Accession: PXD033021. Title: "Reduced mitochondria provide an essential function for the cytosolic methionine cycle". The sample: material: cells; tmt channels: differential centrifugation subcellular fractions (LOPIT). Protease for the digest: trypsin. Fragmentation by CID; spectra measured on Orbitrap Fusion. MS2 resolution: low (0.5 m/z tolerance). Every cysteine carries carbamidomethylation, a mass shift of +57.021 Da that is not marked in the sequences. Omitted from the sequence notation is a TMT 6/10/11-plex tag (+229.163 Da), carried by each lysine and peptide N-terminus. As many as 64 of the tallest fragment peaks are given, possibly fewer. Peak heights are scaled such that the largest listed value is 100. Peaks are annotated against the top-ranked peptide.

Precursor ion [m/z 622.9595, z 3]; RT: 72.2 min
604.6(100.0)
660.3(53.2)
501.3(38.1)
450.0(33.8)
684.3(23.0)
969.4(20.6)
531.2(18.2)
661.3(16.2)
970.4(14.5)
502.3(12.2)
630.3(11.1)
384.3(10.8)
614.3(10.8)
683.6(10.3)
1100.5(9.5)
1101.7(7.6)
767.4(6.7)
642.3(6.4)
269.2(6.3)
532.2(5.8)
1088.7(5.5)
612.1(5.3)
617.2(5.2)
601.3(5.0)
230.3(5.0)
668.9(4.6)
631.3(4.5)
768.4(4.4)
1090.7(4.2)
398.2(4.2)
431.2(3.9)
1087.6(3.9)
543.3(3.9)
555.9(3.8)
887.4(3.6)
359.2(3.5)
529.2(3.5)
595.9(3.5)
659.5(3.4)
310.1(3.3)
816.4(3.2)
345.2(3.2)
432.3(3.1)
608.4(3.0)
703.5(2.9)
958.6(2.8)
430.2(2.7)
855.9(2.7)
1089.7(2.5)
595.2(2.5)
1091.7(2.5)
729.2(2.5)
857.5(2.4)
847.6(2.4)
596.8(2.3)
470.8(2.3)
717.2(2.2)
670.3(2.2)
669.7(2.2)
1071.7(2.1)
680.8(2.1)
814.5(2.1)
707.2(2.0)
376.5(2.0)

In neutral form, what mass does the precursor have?
Mass (neutral) 1865.857 Da, computed as (m/z − 1.00728) × 3.

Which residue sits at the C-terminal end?
That is arginine (R).

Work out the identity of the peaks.
501.3: y4, 630.3: y5, 767.4: y6, 384.3: y6 2+, 450.0: y7 2+, 555.9: y9 2+, 604.6: y10 2+, 668.9: y11 2+, 531.2: b2, 660.3: b3, 969.4: b6, 1100.5: b7, 684.3: b9 2+, 642.3: b3-H2O, 502.3: y4 isotope, 532.2: b2 isotope, 631.3: y5 isotope, 661.3: b3 isotope, 970.4: b6 isotope, 1101.7: b7 isotope

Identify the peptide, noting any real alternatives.
WDEPPDMHEPTQR
ID confidence: 99%
Lower-ranked matches: nothing close